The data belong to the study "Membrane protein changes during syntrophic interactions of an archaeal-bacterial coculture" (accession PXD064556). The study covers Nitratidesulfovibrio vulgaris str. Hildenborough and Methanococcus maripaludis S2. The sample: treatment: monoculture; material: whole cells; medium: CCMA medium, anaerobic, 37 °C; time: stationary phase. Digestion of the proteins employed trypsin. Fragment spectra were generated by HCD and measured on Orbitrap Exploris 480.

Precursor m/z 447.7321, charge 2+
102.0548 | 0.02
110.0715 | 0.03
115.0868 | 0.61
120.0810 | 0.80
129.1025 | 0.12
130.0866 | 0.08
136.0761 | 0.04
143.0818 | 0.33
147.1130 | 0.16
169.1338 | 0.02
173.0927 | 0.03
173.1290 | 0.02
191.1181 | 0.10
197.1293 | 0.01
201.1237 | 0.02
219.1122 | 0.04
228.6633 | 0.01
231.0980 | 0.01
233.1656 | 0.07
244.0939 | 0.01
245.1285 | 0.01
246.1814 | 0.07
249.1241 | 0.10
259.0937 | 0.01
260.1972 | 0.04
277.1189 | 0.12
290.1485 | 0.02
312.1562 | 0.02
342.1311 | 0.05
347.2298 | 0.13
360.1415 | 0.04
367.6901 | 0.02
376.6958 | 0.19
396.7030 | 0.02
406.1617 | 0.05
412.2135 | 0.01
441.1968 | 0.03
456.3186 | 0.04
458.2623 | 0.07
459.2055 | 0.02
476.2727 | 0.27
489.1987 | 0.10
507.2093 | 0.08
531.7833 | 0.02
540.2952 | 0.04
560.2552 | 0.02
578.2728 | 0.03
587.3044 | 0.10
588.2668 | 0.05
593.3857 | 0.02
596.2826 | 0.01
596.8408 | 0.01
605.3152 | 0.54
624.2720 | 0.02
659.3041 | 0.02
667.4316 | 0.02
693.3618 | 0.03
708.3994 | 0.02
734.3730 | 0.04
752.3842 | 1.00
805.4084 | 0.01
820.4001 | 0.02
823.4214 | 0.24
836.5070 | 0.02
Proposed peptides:
  AAFEETVK (very strong)
Modified residues: none; Chemical formula: C40H63N9O14; Precursor error: +0.2 ppm; Explained intensity: 86%; Precursor neutral mass: 893.450 Da; Order taken from the database: none
Ions assigned: {"y1": 147.1130, "y2": 246.1814, "y3": 347.2298, "y4": 476.2727, "y5": 605.3152, "y6": 752.3842, "y6(2+)": 376.6958, "y7": 823.4214, "y7(2+)": 412.2135, "b2": 143.0818, "b3": 290.1485, "y1-H2O": 129.1025, "y1-NH3": 130.0866, "y4-H2O": 458.2623, "y5-H2O": 587.3044, "y6-H2O": 734.3730, "y6-H2O(2+)": 367.6901, "y7-H2O": 805.4084, "a2": 115.0868, "TV-CO internal": 173.1290, "AF-CO internal": 191.1181, "TV internal": 201.1237, "AF internal": 219.1122, "ET internal": 231.0980, "FE-CO internal": 249.1241, "EE internal": 259.0937, "FE internal": 277.1189, "EET-H2O internal": 342.1311, "EET internal": 360.1415, "FEE internal": 406.1617, "FEET internal": 507.2093, "imm(E)": 102.0548, "imm(F)": 120.0810}